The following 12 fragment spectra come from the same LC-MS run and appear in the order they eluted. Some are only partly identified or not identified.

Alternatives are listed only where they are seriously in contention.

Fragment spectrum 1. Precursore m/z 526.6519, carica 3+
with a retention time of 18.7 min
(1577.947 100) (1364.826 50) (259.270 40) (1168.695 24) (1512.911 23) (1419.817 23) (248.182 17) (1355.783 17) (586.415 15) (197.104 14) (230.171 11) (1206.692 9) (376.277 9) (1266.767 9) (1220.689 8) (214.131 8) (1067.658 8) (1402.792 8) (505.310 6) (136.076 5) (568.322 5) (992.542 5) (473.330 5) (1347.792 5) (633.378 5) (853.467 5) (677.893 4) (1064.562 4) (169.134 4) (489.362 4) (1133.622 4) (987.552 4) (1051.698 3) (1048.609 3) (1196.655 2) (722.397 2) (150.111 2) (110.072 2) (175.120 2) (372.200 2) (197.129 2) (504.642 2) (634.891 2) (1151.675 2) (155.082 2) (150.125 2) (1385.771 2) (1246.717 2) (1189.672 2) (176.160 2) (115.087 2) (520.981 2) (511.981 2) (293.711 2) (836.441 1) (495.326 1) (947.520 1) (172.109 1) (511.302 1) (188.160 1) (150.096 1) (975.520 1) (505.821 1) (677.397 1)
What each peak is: {"197.10": "b2-NH3+", "214.13": "b2+", "230.17": "tag ion", "293.71": "y3++", "376.28": "y1+", "489.36": "y2+", "505.82": "y7++", "511.30": "b5+", "520.98": "precursor-NH3+++", "568.32": "b6+", "586.42": "y3+", "722.40": "b8+", "836.44": "b9+", "975.52": "b10-NH3+", "992.54": "b10+", "1067.66": "y8+", "1151.68": "y9-NH3+", "1168.70": "y9+", "1347.79": "y11-NH3+", "1364.83": "y11+", "1577.95": "precursor+"}
Candidates, best first:
* GRPVTGPGNRPLK[+229.1629] (confidence 0.99)
Monoisotopic mass: 1576.9364 Da

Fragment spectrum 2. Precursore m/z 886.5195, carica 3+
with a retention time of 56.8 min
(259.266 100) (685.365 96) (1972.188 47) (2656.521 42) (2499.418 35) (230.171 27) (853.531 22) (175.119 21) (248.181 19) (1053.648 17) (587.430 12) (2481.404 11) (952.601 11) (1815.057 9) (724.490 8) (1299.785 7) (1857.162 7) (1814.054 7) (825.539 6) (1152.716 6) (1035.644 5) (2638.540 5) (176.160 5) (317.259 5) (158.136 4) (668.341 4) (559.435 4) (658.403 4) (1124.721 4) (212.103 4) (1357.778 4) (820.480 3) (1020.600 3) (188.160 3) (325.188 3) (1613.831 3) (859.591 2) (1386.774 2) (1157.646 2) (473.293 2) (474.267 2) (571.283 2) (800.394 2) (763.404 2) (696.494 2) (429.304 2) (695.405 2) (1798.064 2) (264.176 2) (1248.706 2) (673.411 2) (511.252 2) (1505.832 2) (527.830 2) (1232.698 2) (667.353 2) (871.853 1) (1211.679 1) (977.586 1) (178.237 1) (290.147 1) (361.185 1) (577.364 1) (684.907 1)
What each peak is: {"175.12": "y1+", "212.10": "int. PN", "230.17": "tag ion", "290.15": "y2+", "325.19": "int. PNL", "361.19": "y3+", "473.29": "int. K[+229.1629]D", "474.27": "y4+", "511.25": "int. PNLAD", "559.44": "a1+", "571.28": "y5-NH3+", "587.43": "b1+", "667.35": "y6-H2O+", "668.34": "y6-NH3+", "673.41": "int. SIK[+229.1629]D", "684.91": "b8-H2O++", "685.37": "y6+", "696.49": "a2+", "724.49": "b2+", "800.39": "y7+", "825.54": "a3+", "853.53": "b3+", "952.60": "b4+", "977.59": "b11-H2O++", "1035.64": "b5-H2O+", "1053.65": "b5+", "1124.72": "a6+", "1152.72": "b6+", "1157.65": "y8+", "1299.79": "b7+", "1357.78": "y10+", "1857.16": "b10+", "1972.19": "b11+"}
Candidates, best first:
* [+229.1629]-K[+229.1629]HEVTVFSIK[+229.1629]DPNLADR as its M+1 isotope (confidence 0.99)
Monoisotopic mass: 2655.5317 Da

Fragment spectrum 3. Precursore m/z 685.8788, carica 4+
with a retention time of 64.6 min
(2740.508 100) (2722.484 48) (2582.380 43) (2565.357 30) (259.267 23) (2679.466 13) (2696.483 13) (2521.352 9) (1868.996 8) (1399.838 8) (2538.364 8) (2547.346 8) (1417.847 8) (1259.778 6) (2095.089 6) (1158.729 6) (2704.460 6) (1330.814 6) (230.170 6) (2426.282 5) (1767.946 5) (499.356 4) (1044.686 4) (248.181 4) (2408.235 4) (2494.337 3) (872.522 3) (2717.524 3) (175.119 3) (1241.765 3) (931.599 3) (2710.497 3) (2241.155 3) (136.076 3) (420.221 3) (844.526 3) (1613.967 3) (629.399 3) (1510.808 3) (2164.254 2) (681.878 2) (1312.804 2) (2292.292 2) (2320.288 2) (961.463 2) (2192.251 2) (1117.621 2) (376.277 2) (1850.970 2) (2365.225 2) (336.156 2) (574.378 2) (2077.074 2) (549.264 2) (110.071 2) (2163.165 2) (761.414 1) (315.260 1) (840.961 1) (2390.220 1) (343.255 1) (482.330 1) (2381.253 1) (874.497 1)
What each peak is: {"175.12": "y1+", "230.17": "tag ion", "315.26": "a1+", "343.26": "b1+", "420.22": "y4+", "482.33": "b2-NH3+", "499.36": "b2+", "549.26": "y5+", "629.40": "b3-NH3+", "840.96": "y14++", "844.53": "a5+", "872.52": "b5+", "1117.62": "b8+", "1510.81": "y12+", "1767.95": "y15+", "1850.97": "y16-H2O+", "1869.00": "y16+", "2077.07": "y18-H2O+", "2095.09": "y18+", "2164.25": "a16+", "2192.25": "b16+", "2381.25": "y20-NH3+", "2740.51": "precursor+"}
Candidates, best first:
* [+229.1629]-IRFPETSGIGIK[+229.1629]PVSEEGTSR with a sodium ion in place of a proton (+21.982 Da) (unlocalised) (confidence 0.40)

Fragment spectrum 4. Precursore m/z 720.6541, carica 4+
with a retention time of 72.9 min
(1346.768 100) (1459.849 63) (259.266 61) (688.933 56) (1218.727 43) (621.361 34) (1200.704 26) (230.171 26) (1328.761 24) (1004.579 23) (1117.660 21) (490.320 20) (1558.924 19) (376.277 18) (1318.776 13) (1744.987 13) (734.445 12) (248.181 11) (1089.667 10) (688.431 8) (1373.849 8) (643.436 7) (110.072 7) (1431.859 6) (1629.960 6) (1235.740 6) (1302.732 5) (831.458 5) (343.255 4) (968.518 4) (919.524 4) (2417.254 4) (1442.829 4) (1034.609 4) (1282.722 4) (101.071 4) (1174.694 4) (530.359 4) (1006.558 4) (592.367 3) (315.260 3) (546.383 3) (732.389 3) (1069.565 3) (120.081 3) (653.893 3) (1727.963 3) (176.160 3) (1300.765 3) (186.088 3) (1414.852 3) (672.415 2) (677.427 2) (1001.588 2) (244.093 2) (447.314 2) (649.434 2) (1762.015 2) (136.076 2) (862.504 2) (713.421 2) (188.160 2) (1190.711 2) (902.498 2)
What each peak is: {"101.07": "Q immonium", "186.09": "int. GQ", "230.17": "tag ion", "244.09": "int. DQ", "376.28": "y1+", "490.32": "y2+", "621.36": "y3+", "734.45": "y4+", "862.50": "y5+", "902.50": "y6-NH3+", "919.52": "y6+", "1004.58": "b5+", "1006.56": "y7+", "1089.67": "a6+", "1117.66": "b6+", "1200.70": "b7-H2O+", "1318.78": "a8+", "1328.76": "b8-H2O+", "1346.77": "b8+", "1431.86": "a9+", "1442.83": "b9-NH3+", "1459.85": "b9+", "1558.92": "b10+", "1629.96": "b11+", "1727.96": "b12-NH3+", "1744.99": "b12+"}
Candidates, best first:
* [+229.1629]-DK[+229.1629]TSNITQLVADQSGQIMNK[+229.1629] as its M+1 isotope (confidence 0.99)
Monoisotopic mass: 2877.5838 Da

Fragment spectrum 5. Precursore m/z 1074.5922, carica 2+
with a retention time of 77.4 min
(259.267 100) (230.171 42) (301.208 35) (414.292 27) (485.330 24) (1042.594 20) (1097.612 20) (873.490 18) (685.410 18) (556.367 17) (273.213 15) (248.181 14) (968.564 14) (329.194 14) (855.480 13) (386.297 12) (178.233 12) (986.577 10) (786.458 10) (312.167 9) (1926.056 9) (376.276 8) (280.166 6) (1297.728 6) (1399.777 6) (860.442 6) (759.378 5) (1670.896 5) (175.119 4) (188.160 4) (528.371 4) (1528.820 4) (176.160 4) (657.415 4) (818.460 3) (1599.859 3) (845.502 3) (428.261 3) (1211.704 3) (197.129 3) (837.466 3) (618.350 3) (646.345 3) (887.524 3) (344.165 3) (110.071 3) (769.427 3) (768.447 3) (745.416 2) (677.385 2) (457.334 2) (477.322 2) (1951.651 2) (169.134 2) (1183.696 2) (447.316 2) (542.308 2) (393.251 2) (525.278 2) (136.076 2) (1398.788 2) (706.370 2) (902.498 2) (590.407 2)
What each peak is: {"136.08": "Y immonium", "169.13": "int. PV-CO", "175.12": "y1+", "197.13": "int. PV", "230.17": "tag ion", "273.21": "a1+", "301.21": "b1+", "312.17": "y3-NH3+", "329.19": "y3+", "344.17": "int. PVM[+15.9949]", "386.30": "a2+", "414.29": "b2+", "428.26": "y4+", "457.33": "a3+", "485.33": "b3+", "525.28": "y5-NH3+", "528.37": "a4+", "542.31": "y5+", "556.37": "b4+", "657.42": "a5+", "685.41": "b5+", "768.45": "b6-H2O+", "786.46": "b6+", "818.46": "y7+", "855.48": "b7-H2O+", "873.49": "b7+", "968.56": "b8-H2O+", "986.58": "b8+", "1097.61": "y10-CH4SO+", "1297.73": "y12-CH4SO+"}
Candidates, best first:
* [+229.1629]-AIAAETSLPVM[+15.9949]LYNVPGR as its M+1 isotope (confidence 0.98)
Monoisotopic mass: 2146.1659 Da

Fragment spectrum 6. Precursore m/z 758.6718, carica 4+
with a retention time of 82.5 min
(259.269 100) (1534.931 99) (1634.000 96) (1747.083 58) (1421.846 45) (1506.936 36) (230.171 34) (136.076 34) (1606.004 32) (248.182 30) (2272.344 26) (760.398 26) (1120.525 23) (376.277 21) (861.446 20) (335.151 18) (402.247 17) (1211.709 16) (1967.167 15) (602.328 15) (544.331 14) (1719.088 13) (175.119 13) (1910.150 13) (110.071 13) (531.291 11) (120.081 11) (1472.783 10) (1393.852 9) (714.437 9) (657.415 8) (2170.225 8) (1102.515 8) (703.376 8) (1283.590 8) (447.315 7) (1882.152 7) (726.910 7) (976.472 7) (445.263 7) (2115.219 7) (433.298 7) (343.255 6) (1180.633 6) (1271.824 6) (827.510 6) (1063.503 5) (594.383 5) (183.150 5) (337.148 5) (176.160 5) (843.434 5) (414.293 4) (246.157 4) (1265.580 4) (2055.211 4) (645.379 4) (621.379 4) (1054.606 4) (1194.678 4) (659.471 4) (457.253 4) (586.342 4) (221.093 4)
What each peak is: {"136.08": "Y immonium", "175.12": "y1+", "221.09": "int. YG", "230.17": "tag ion", "246.16": "y2+", "402.25": "y4+", "445.26": "b3+", "531.29": "y5+", "544.33": "b4+", "602.33": "y6+", "657.42": "b5+", "703.38": "y7+", "714.44": "b6+", "760.40": "y8+", "843.43": "y9-H2O+", "861.45": "y9+", "976.47": "y10+", "1063.50": "y11+", "1102.52": "y12-H2O+", "1120.53": "y12+", "1194.68": "b10-NH3+", "1211.71": "b10+", "1265.58": "y13-H2O+", "1283.59": "y13+", "1393.85": "a12+", "1421.85": "b12+", "1506.94": "a13+", "1534.93": "b13+", "1606.00": "a14+", "1634.00": "b14+", "1719.09": "a15+", "1747.08": "b15+", "1882.15": "a16+", "1910.15": "b16+", "1967.17": "b17+"}
Candidates, best first:
* [+229.1629]-GASVIGLNNRPLLVLYGSDTGTAEGVAR as its M+2 isotope (confidence 0.99)
Monoisotopic mass: 3028.6508 Da

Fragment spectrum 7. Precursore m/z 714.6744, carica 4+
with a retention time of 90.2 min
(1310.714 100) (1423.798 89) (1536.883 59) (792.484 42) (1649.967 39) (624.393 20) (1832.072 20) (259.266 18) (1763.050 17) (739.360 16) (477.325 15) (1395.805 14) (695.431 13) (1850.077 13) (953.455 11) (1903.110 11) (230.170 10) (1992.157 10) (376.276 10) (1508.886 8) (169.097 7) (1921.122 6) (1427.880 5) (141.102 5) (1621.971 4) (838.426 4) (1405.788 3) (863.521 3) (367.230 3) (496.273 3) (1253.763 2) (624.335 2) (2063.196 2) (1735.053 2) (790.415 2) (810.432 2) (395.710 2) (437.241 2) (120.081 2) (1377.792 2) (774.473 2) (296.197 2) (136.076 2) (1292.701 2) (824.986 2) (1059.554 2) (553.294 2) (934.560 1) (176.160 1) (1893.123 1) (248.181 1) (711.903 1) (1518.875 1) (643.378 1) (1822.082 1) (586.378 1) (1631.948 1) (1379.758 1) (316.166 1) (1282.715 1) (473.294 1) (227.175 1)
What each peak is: {"120.08": "F immonium", "141.10": "int. AP-CO", "169.10": "int. AP", "227.18": "int. LI", "230.17": "tag ion", "316.17": "int. PAF", "367.23": "b1+", "376.28": "y1+", "473.29": "int. DK[+229.1629]", "477.33": "y2+", "496.27": "b2+", "553.29": "b3+", "586.38": "int. DK[+229.1629]L", "624.34": "b4+", "624.39": "y3+", "695.43": "y4+", "739.36": "b5+", "774.47": "y5-H2O+", "792.48": "y5+", "810.43": "a6+", "838.43": "b6+", "863.52": "y6+", "934.56": "y7+", "953.46": "b7+", "1282.72": "a8+", "1292.70": "b8-H2O+", "1310.71": "b8+", "1395.81": "a9+", "1405.79": "b9-H2O+", "1423.80": "b9+", "1508.89": "a10+", "1518.88": "b10-H2O+", "1536.88": "b10+", "1621.97": "a11+", "1631.95": "b11-H2O+", "1649.97": "b11+", "1735.05": "a12+", "1763.05": "b12+", "1822.08": "a13+", "1832.07": "b13-H2O+", "1850.08": "b13+", "1893.12": "a14+", "1903.11": "b14-H2O+", "1921.12": "b14+", "1992.16": "b15+", "2063.20": "b16+"}
Candidates, best first:
* [+229.1629]-HEGADVDK[+229.1629]LILLSAAAPAFTK[+229.1629] as its M+1 isotope (confidence 0.99)
Monoisotopic mass: 2853.6573 Da

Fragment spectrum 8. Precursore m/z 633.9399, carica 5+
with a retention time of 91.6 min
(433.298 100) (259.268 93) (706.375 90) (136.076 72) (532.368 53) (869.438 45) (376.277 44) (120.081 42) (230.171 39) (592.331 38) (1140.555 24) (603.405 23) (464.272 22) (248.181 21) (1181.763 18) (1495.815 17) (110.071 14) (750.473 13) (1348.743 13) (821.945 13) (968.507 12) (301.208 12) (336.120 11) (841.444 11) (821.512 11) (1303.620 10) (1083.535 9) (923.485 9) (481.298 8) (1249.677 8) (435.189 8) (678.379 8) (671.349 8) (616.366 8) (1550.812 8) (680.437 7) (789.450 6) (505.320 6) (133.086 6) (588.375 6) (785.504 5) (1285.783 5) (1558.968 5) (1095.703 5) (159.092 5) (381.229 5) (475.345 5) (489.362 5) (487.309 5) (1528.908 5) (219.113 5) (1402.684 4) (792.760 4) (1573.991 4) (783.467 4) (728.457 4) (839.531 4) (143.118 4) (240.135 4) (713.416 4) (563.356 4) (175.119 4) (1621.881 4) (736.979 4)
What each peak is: {"120.08": "F immonium", "136.08": "Y immonium", "219.11": "int. AF", "230.17": "tag ion", "301.21": "b1+", "336.12": "int. DGY", "376.28": "y1+", "433.30": "y2+", "435.19": "int. YVDG", "464.27": "b2+", "532.37": "y3+", "592.33": "b3+", "603.41": "y4+", "678.38": "a4+", "706.38": "b4+", "750.47": "y5+", "821.51": "y6+", "841.44": "a5+", "869.44": "b5+", "968.51": "b6+", "1083.54": "b7+", "1140.56": "b8+", "1303.62": "b9+", "1402.68": "b10+"}
Candidates, best first:
* [+229.1629]-AYQNYVDGYVVATNPSTASIAFAVGK[+229.1629] as its M+1 isotope (confidence 0.95)
Monoisotopic mass: 3163.6596 Da

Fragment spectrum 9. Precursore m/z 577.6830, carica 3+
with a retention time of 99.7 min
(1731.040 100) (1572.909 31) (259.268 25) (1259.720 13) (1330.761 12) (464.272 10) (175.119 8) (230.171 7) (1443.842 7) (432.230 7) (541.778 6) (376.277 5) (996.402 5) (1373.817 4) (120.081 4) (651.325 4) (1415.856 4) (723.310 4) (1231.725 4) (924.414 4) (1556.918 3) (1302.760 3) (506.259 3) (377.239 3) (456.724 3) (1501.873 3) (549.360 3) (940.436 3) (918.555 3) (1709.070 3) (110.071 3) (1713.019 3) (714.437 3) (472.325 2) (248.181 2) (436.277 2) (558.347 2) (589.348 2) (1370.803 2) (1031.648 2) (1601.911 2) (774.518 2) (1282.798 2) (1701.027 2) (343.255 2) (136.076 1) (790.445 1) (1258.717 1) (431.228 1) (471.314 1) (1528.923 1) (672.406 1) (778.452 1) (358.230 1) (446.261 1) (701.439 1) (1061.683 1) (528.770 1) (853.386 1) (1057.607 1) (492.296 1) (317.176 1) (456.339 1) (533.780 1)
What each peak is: {"175.12": "y1+", "230.17": "tag ion", "358.23": "b1+", "471.31": "b2+", "472.33": "y4+", "558.35": "b3+", "714.44": "b5+", "790.45": "y7-NH3+", "1057.61": "y10-NH3+", "1231.73": "a10+", "1259.72": "b10+", "1302.76": "a11+", "1330.76": "b11+", "1373.82": "y13+", "1415.86": "a12+", "1443.84": "b12+", "1528.92": "a13+", "1556.92": "b13+", "1731.04": "precursor+"}
Candidates, best first:
* [+229.1629]-QLSVGPLLAEAIIR + a sodium ion in place of a proton (+21.982 Da) (site open) (confidence 0.90)

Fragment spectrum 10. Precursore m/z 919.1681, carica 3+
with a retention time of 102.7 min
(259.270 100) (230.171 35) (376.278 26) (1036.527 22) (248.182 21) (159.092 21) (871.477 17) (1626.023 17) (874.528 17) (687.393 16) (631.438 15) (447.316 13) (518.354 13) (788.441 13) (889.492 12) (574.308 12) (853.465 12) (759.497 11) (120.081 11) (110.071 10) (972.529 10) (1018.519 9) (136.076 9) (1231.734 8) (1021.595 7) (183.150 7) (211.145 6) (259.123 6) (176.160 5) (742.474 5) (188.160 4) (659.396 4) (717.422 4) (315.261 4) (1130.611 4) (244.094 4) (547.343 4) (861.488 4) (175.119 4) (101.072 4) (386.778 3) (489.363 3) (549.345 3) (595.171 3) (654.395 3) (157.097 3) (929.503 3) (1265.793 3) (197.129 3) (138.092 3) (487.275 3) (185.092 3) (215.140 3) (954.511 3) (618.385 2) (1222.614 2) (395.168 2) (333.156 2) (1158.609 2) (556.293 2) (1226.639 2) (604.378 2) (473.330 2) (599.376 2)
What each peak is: {"101.07": "Q immonium", "120.08": "F immonium", "157.10": "int. SP-CO", "159.09": "W immonium", "183.15": "int. PL-CO", "185.09": "int. SP", "197.13": "int. IT-H2O", "211.15": "int. PL", "215.14": "int. IT", "230.17": "tag ion", "244.09": "int. N[+0.9840]Q", "376.28": "y1+", "447.32": "y2+", "487.28": "b2+", "518.35": "y3+", "556.29": "b3-H2O+", "574.31": "b3+", "631.44": "y4+", "659.40": "a4+", "687.39": "b4+", "742.47": "y5-NH3+", "759.50": "y5+", "788.44": "b5+", "871.48": "b6-H2O+", "874.53": "y6+", "889.49": "b6+", "972.53": "b7-CH4SO+", "1018.52": "b7-H2O+", "1021.60": "y7+", "1036.53": "b7+", "1158.61": "b8-CH4SO+", "1222.61": "b8+", "1231.73": "y9+"}
Candidates, best first:
* [+229.1629]-EQSITTM[+15.9949]WLTSPLFN[+0.9840]QLAAK[+229.1629] as its M+1 isotope (confidence 0.90)
Monoisotopic mass: 2753.4715 Da

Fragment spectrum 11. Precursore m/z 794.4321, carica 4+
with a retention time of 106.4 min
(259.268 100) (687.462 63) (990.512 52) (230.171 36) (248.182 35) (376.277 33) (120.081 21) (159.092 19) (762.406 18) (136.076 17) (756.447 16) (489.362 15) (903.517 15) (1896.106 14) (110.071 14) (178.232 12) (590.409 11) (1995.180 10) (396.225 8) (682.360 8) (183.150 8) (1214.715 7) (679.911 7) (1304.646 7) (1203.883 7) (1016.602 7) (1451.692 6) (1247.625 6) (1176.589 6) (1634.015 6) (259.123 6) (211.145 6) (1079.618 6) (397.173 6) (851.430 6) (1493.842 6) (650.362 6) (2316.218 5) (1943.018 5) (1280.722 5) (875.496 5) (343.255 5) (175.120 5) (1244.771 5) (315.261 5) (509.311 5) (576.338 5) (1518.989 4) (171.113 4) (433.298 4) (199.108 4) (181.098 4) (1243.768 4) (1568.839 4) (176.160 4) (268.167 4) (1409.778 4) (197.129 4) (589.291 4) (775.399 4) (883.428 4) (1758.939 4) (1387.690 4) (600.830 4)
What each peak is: {"120.08": "F immonium", "159.09": "W immonium", "230.17": "tag ion", "268.17": "int. PLG", "376.28": "y1+", "396.23": "int. PLGQ", "489.36": "y2+", "509.31": "int. PLGQL", "576.34": "b3+", "590.41": "y3+", "687.46": "y4+", "762.41": "b5+", "875.50": "b6+", "990.51": "b7+", "1016.60": "y7+", "1176.59": "b8+", "1214.72": "y9+", "1247.63": "b9+", "1304.65": "b10+", "1387.69": "b11-CH4SO+", "1451.69": "b11+"}
Candidates, best first:
* [+229.1629]-FQAGELDWAGM[+15.9949]PLGQLPTESLPTLK[+229.1629] as its M+1 isotope (confidence 0.98)
Monoisotopic mass: 3172.6884 Da

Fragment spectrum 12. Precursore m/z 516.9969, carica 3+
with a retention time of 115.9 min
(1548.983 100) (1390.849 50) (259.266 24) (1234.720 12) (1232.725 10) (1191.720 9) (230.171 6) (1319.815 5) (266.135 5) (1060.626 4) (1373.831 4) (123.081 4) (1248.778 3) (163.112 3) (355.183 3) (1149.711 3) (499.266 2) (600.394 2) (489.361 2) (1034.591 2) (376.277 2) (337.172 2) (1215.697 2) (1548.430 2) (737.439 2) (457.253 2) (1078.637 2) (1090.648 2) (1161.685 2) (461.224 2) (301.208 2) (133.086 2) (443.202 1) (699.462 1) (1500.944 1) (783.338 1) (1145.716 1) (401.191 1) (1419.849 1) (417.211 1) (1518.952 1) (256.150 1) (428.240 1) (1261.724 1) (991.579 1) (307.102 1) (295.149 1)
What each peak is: {"230.17": "tag ion", "301.21": "b1+", "376.28": "y1+", "489.36": "y2+", "600.39": "b4+", "699.46": "b5+", "737.44": "y4+", "1060.63": "b8+", "1149.71": "y8+", "1248.78": "y9+", "1548.98": "precursor+"}
Candidates, best first:
* [+229.1629]-AVSLVLPELK[+229.1629] + a sodium ion in place of a proton (+21.982 Da) (site open) (confidence 0.40)

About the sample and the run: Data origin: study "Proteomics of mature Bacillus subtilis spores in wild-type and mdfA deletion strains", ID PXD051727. Biological source: Bacillus subtilis PY79. Sample conditions: strain: PY79; material: mature spores; extract: high pH reversed-phase peptide fraction; fraction: 6. Digestion enzyme: trypsin. The data come from Orbitrap Fusion.